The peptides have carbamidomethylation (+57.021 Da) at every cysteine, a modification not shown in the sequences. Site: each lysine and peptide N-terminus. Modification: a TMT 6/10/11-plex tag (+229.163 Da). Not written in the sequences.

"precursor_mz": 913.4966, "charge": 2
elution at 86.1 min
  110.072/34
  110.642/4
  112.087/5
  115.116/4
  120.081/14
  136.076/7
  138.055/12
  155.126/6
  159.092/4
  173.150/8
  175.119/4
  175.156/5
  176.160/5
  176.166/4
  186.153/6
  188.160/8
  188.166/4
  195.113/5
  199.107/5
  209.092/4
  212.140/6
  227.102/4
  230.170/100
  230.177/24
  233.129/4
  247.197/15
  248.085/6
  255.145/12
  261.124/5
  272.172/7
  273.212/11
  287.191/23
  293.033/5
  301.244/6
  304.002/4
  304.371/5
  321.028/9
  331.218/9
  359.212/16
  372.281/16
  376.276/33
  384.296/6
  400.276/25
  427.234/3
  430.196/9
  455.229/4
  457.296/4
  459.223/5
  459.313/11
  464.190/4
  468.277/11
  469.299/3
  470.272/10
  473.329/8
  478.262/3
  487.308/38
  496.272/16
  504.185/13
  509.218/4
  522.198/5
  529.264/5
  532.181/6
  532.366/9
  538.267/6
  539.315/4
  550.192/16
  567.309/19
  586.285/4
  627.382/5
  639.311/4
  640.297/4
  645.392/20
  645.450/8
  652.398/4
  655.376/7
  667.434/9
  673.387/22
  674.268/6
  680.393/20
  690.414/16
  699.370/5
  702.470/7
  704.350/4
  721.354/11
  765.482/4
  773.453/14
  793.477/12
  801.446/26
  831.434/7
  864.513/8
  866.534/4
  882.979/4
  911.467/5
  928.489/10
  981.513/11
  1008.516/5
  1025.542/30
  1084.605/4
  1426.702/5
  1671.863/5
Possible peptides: {"GLSWQPPPYTPTPR": "99%"}
Mods: only the fixed ones; Chemical formula: C83[13C]4H129N20[15N]O22; Theoretical neutral mass: 1824.9726 Da; Error: +3.3 ppm; Share of listed intensity explained: 41%; Bond coverage: 10 of 13; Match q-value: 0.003; Source protein: E3 ubiquitin-protein ligase HUWE1 (HUWE1, Q7Z6Z7); Residues: 1112-1125; Species: Homo sapiens
Labelled peaks:
- 175.119: y1
- 272.172: y2
- 470.272: y4
- 831.434: y7
- 928.489: y8
- 1025.542: y9
- 1426.702: y12
- 287.191: b1
- 400.276: b2
- 487.308: b3
- 673.387: b4
- 801.446: b5
- 255.145: y2-NH3
- 911.467: y8-NH3
- 1008.516: y9-NH3
- 469.299: b3-H2O
- 655.376: b4-H2O
- 372.281: a2
- 459.313: a3
- 645.392: a4
- 773.453: a5
- 455.229: int PPPY
- 459.223: int PPYT
- 112.087: R-NH3 immonium
- 136.076: Y immonium
- 159.092: W immonium
- 230.170: cleaved tag

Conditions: Organism(s): Homo sapiens. Sample conditions: run type: fraction series; material: cells; fraction: 7. Proteolysis was carried out with trypsin. For these measurements the instrument was Q Exactive HF and fragmentation was done by HCD.